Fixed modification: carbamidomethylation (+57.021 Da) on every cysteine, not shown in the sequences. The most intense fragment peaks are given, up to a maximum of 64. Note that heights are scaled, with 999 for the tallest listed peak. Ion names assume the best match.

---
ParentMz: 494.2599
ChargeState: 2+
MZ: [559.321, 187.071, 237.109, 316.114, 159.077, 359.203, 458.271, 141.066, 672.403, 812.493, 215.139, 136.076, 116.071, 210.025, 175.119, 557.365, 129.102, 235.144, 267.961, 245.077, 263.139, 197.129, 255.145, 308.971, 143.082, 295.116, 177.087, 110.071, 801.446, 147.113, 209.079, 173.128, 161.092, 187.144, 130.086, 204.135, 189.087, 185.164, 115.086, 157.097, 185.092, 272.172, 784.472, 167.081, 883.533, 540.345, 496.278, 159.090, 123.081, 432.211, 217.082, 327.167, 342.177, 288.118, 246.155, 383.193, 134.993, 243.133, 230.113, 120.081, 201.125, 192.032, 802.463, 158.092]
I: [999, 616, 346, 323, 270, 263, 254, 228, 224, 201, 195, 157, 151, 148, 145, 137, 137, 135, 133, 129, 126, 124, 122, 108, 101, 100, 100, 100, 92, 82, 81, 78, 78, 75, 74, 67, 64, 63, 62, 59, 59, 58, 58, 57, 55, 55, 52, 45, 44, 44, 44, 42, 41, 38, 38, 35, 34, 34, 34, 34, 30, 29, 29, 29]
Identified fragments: 157.097 internal-SP-CO, 158.092 y1-NH3+, 159.077 a2+, 167.081 internal-SP-H2O, 173.128 internal-TV-CO, 175.119 y1+, 185.092 internal-SP, 187.071 b2+, 187.144 internal-IT-CO, 197.129 internal-IT-H2O, 201.125 internal-TV, 215.139 internal-IT, 217.082 internal-DE-CO, 243.133 internal-EI, 245.077 internal-DE, 255.145 y2-NH3+, 272.172 y2+, 288.118 a3+, 316.114 b3+, 342.177 y3-NH3+, 359.203 y3+, 458.271 y4+, 559.321 y5+, 672.403 y6+, 801.446 y7+
Suggested sequence: ADEITVSPR
Conf.: confident, 99%
Also possible: nothing close
Calculated monoisotopic mass: 986.5033 Da; Share of listed intensity explained: 55%; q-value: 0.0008; Protein match: Photosystem I reaction center subunit III (psaF, P31083); Observed mass: 986.505 Da; Order taken from the database: A1-D2

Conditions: Sample: Synechococcus elongatus PCC 7942 = FACHB-805. Conditions of this sample: strain: PCC 7942; material: cells; genotype: sucrose export strain (CscB-SPS); extract: streptavidin-enriched biotinylated proteins; comparison: ManS-APEX2 bait versus parent strain without fusion. Peptides were generated by digestion with trypsin. Spectra were acquired on Q Exactive. The software merged each recognised isotope cluster into one peak at charge 1.